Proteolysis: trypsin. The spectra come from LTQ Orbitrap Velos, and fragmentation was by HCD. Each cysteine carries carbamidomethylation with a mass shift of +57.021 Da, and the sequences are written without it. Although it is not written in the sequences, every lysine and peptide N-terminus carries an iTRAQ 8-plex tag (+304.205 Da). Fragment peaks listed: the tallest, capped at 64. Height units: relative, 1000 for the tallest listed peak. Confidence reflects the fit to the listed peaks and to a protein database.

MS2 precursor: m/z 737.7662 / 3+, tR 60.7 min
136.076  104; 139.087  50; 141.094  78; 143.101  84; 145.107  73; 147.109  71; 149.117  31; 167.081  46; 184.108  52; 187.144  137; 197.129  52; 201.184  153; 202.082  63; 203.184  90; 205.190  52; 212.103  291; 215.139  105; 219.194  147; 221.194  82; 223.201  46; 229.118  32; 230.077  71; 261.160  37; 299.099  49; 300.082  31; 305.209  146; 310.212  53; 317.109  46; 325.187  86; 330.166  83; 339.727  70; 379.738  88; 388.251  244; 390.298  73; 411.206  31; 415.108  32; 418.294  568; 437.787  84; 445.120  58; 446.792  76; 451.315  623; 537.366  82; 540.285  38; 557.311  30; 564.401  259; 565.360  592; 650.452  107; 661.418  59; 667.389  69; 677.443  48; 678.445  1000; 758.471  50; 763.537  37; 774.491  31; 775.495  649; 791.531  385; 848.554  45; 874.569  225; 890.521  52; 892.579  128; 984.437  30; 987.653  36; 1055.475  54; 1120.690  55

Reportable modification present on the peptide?
None to report.

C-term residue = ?
K = lysine.

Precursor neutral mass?
2210.277 Da [(m/z − 1.00728) × 3].

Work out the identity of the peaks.
184.108 = int PN-28, 187.144 = int IT-28, 197.129 = int IT-18, 202.082 = int NS, 212.103 = int PN, 215.139 = int IT, 229.118 = int LD, 230.077 = int DN, 261.160 = int FL, 299.099 = int DNS-18, 305.209 = intact tag, 317.109 = int DNS, 325.187 = int PNL, 330.166 = int TLD, 339.727 = y3(2+), 379.738 = y4-17(2+), 388.251 = y4(2+), 390.298 = a1, 418.294 = b1, 451.315 = y1, 537.366 = a2, 564.401 = y2, 565.360 = b2, 650.452 = a3, 661.418 = y3-17, 678.445 = b3, 758.471 = y4-17, 763.537 = a4, 775.495 = y4, 791.531 = b4, 874.569 = b5-18, 890.521 = y5, 892.579 = b5, 987.653 = b6-18, 1120.690 = b7

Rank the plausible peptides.
IFLITLDNSDPNLK
Reliability: very strong

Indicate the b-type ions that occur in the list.
b1, b2, b3, b4, b5 and b7.

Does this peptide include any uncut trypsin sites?
No, none.